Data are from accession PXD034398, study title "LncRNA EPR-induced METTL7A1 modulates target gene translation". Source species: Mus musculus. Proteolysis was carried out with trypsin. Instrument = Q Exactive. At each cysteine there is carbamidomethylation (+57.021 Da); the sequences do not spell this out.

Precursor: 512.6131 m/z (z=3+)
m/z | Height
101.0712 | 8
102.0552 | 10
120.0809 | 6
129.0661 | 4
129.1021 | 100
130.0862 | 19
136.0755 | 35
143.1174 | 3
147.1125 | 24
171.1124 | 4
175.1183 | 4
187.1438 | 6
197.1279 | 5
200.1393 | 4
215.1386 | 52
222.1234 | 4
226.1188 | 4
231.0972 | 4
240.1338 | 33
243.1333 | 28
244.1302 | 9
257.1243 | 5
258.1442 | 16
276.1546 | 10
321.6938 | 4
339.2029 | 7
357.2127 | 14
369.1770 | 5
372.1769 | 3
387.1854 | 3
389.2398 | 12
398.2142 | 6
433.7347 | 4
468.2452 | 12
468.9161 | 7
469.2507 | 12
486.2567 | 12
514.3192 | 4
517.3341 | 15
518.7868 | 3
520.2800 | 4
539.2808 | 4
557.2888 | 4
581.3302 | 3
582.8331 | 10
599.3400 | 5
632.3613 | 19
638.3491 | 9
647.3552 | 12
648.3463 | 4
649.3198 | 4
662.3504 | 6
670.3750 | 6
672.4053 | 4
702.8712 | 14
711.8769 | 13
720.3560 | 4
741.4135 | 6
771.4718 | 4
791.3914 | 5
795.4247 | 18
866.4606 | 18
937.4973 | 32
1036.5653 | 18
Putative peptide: LEEKVAAYDKLEK (0.99)
Matched intensity: 80%
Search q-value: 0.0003
Protein: Myosin-9 (Myh9, Q8VDD5)
Measured neutral mass: 1534.817 Da
Labelled peaks:
- y1-H2O+, 129.1021
- a2+, 215.1386
- Y immonium, 136.0755
- y8+, 937.4973
- b2+, 243.1333
- y1+, 147.1125
- y5+, 632.3613
- y1-NH3+, 130.0862
- y7+, 866.4606
- y9+, 1036.5653
- y6+, 795.4247
- y2-H2O+, 258.1442
- y4+, 517.3341
- EKV internal, 357.2127
- y12-H2O++, 702.8712
- y12++, 711.8769
- y3+, 389.2398
- y8++, 469.2507
- EEKV internal, 486.2567
- y11++, 647.3552
- y10++, 582.8331
- E immonium, 102.0552
- y2+, 276.1546
- y11-H2O++, 638.3491
- DK internal, 244.1302
- EKV-H2O internal, 339.2029
- b6+, 670.3750
- b7+, 741.4135
- y6++, 398.2142
- b5+, 599.3400
- EEK-H2O internal, 369.1770
- y7++, 433.7347
- VA internal, 171.1124
- YDKL internal, 520.2800
- VA-CO internal, 143.1174
- EEK internal, 387.1854
- b3+, 372.1769
- b5-H2O+, 581.3302
- y9++, 518.7868